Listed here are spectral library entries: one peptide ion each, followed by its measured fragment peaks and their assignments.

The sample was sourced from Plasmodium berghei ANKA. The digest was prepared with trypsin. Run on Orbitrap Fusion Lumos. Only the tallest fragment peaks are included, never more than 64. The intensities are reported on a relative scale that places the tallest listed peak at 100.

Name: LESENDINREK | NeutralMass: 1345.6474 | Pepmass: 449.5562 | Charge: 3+
         Mass Intensity (%)           ion
-----------------------------------------
      120.587            11
      129.027            10
      129.102            14        y1-H2O
      130.209            11
      130.466            11
      145.080            10
      147.520            10
      159.472            11
      169.052            16
      171.077            21
      178.226            51
      189.087            30
      215.140            57            a2
      217.083            20
      220.552            14
      225.166            13
      259.077            12
      264.067            16
      269.810            16
      277.679            15
      285.884            29
      299.695            14
      332.813            31
      334.072            18
      335.807            18
      336.805            42
      353.807            22
      361.028            84
      361.741            34
      363.026           100
      377.810            37
      379.806            26
      398.765            18
      405.777            24
      422.781            15
      422.810            41
      429.767            20
      431.765            25
      467.840            62
      546.302            46            y4
      552.770            48         y9 2+
      576.164            13
      608.287            28    y10-H2O 2+
      659.387            31            y5
      712.159            14
      774.411            34            y6
      806.377            14
      888.459            33            y7
      903.872            15
      974.181            16
     1283.112            14
     1301.623            15
How sure: 99%

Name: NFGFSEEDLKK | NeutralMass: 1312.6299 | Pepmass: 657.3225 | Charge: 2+
         Mass Intensity (%)           ion
-----------------------------------------
      120.081            50         Imm-F
      129.102            30        y1-H2O
      135.505            12
      136.366            12
      142.172            12
      147.113            17            y1
      151.757            13
      165.518            11
      178.225            91
      178.293            13
      188.340            12
      188.548            14
      192.606            13
      231.893            13
      234.125            97            a2
      245.465            14
      246.272            14
      253.870            16
      256.221            14
      262.120            19            b2
      286.317            16
      319.141            19            b3
      388.292            26            y3
      557.430            16
      693.730            15
      848.437            49            y7
     1052.529           100            y9
How sure: 99%